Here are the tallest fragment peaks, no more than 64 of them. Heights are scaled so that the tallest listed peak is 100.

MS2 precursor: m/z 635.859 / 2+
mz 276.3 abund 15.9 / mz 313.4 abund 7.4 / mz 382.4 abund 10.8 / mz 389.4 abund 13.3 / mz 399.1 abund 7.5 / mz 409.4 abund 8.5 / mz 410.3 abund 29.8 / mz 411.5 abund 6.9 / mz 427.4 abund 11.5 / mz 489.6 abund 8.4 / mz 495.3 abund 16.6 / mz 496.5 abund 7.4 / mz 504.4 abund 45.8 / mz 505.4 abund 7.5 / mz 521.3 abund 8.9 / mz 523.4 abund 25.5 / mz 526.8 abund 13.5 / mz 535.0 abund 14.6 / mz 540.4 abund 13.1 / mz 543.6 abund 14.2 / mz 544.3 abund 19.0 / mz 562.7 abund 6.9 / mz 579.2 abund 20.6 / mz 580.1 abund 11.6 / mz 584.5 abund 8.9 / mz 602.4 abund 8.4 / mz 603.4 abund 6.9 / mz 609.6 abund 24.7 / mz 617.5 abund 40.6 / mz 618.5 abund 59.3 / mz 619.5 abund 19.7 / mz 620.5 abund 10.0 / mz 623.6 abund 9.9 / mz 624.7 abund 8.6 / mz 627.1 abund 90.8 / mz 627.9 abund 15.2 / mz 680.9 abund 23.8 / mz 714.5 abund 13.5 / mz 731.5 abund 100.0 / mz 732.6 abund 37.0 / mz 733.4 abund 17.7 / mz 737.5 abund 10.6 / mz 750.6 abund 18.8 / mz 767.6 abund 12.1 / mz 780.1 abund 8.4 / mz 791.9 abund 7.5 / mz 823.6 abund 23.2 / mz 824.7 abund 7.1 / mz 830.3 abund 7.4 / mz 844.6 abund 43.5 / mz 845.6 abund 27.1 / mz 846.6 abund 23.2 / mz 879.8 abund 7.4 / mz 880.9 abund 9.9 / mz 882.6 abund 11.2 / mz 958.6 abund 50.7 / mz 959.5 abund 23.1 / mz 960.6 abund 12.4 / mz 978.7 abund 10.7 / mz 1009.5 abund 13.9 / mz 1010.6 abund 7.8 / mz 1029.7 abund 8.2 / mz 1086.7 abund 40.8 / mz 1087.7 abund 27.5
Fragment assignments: y2 = 276.3, y3 = 389.4, y4 = 504.4, y5 = 617.5, y6 = 731.5, y7 = 844.6, y8 = 958.6, y9 = 1029.7, y10 = 1086.7, b4 = 313.4, b5 = 427.4, b6 = 540.4, b8 = 767.6, b9 = 882.6, y6-NH3 = 714.5, b5-H2O = 409.4, b5-NH3 = 410.3, b6-NH3 = 523.4, b8-NH3 = 750.6, b10-NH3 = 978.7, prec-H2O++ = 627.1, b5-NH3 M+1 = 411.5, y4 M+1 = 505.4, y6 M+1 = 732.6, y7 M+1 = 845.6, y8 M+1 = 959.5, y10 M+1 = 1087.7
Best match: LAGANLNLDLTR [0.99]
Chemical formula: C54H95N17O18; Theoretical neutral mass: 1269.7041 Da; Explained intensity: 59%; Bonds covered: 9 of 11; Neutral mass: 1269.703 Da; Order taken from the database: L1-A2, T11-R12

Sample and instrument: Species in the dataset: Bathymodiolus thermophilus and Bathymodiolus azoricus. Experimental condition: material: gill tissue. The proteins had been digested by trypsin. Fragments were measured at unit resolution, so match them within 0.5 m/z.